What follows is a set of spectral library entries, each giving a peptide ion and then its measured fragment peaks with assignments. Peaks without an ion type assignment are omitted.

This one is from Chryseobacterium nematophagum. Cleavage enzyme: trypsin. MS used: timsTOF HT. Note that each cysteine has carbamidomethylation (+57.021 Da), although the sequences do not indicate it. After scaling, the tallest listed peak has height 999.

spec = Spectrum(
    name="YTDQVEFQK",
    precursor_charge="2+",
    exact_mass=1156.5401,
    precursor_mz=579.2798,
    mass=np.array([994.48, 893.44, 876.41, 865.37, 778.41, 761.39, 650.35, 570.27, 551.28, 422.23, 237.13]),
    relInt=np.array([856, 999, 190, 201, 401, 204, 532, 88, 535, 163, 109]),
    label=["y8", "y7", "y7-NH3", "b7-H2O", "y6", "y6-NH3", "y5", "precursor-H2O 2+", "y4", "y3", "a2"]
)
Confidence in the match: 0.99